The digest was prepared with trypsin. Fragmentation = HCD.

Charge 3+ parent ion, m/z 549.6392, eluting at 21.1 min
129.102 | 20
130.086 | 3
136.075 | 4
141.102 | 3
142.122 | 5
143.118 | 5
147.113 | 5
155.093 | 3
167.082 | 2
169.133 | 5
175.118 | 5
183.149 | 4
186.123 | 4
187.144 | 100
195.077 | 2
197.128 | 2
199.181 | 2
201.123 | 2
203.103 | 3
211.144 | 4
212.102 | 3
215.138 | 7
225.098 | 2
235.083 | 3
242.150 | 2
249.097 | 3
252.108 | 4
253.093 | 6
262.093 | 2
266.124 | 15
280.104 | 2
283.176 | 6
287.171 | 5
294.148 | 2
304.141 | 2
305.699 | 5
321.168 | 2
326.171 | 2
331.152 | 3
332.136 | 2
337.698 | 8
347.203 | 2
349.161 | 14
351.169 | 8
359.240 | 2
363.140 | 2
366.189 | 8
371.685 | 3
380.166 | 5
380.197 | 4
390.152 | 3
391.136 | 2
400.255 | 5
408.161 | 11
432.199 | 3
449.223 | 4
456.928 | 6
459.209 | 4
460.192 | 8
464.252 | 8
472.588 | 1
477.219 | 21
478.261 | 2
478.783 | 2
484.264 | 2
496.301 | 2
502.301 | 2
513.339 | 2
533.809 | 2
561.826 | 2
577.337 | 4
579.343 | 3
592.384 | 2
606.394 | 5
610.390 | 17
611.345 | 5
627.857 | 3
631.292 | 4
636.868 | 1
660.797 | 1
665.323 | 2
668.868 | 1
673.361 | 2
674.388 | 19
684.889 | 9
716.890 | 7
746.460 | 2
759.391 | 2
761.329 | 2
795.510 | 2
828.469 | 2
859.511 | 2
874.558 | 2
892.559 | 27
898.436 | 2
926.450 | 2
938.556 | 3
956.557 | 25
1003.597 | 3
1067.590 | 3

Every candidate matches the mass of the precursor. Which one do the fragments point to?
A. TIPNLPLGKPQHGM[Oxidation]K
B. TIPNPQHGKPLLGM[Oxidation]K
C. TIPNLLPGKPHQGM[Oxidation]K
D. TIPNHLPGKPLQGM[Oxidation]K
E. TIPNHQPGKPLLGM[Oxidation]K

Answer: E, TIPNHQPGKPLLGM[Oxidation]K. Number of matched b and y ions: 6 for A, 11 for B, 6 for C, 6 for D and 13 for E.

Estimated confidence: 99%
Peak labels:
mz,ion
147.113,y1
294.148,y2
351.169,y3
464.252,y4
577.337,y5
674.388,y6
337.698,y6²⁺
859.511,y8
956.557,y9
478.783,y9²⁺
611.345,y11²⁺
716.890,y13²⁺
215.138,b2
129.102,y1-H2O
130.086,y1-NH3
287.171,y3-CH4SO
400.255,y4-CH4SO
513.339,y5-CH4SO
610.390,y6-CH4SO
305.699,y6-CH4SO²⁺
795.510,y8-CH4SO
892.559,y9-CH4SO
1067.590,y10-NH3
579.343,y11-CH4SO²⁺
684.889,y13-CH4SO²⁺
197.128,b2-H2O
478.261,b9-H2O²⁺
668.868,b13-NH3²⁺
187.144,a2
283.176,int PGK
349.161,int PNH
380.166,int NHQ
477.219,int PNHQ
606.394,int PGKPLL
631.292,int PNHQPG